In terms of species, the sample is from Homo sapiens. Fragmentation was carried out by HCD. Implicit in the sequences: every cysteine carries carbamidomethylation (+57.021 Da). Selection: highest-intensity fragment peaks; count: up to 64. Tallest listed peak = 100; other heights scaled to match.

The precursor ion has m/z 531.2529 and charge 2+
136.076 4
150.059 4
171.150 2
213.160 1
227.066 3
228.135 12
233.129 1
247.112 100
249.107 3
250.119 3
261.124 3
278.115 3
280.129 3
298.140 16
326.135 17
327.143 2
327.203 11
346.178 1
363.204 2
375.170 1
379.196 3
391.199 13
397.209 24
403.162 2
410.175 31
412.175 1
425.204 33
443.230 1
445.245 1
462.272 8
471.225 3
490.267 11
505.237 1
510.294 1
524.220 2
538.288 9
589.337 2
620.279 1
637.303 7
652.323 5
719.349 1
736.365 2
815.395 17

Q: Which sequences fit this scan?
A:
1) (pyro)-QDVVLNYPM	firm

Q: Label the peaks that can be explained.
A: 247.11 y2, 425.20 b4, 410.18 y3, 397.21 a4, 326.14 b3, 815.40 b7, 298.14 a3, 391.20 internal LNY, 228.14 internal LN, 327.20 internal VLN, 490.27 internal VLNY, 538.29 b5, 637.30 y5, 150.06 y1, 136.08 imm Y, 250.12 internal NY-28, 227.07 b2, 261.12 internal YP, 278.12 internal NY, 736.37 y6, 524.22 y4, 213.16 internal VL, 375.17 internal NYP, 719.35 y6-17, 233.13 internal YP-28, 510.29 a5, 620.28 y5-17

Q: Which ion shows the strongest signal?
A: The ion at m/z 247.112 is y2, corresponding to the last 2 residues (PM), charge 1+.